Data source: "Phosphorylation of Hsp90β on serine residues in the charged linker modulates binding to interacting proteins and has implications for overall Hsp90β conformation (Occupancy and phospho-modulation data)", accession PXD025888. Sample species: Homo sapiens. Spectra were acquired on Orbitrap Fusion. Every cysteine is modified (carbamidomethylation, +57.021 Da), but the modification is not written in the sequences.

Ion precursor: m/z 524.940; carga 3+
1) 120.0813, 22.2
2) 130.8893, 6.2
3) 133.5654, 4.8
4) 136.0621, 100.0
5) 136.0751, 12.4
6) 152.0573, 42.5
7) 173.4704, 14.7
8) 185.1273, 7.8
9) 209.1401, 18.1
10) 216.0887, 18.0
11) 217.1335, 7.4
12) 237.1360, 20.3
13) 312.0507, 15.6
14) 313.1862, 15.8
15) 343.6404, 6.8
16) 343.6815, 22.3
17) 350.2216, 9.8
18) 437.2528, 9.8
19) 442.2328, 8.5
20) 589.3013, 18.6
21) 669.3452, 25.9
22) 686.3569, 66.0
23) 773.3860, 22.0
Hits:
* HVISYSLSPFEQR(+10), 99%
Formula: C65[13C]6H107N15[15N]4O21; Calculated monoisotopic mass: 1571.7972 Da; Cleavages seen: 9 of 12; Protein: Cytochrome b-c1 complex subunit 8 (UQCRQ, O14949); Position in protein: 13-25; Precursor neutral mass: 1571.798 Da; Stretches of unproven order: H1-V2, Y5-L7
Annotation:
| m/z | ion |
|---|---|
| 185.1273 | y1 |
| 313.1862 | y2 |
| 442.2328 | y3 |
| 589.3013 | y4 |
| 686.3569 | y5 |
| 343.6815 | y5 2+ |
| 773.3860 | y6 |
| 237.1360 | b2 |
| 350.2216 | b3 |
| 437.2528 | b4 |
| 669.3452 | b6-H2O |
| 209.1401 | a2 |
| 120.0813 | F immonium |
| 136.0751 | Y immonium |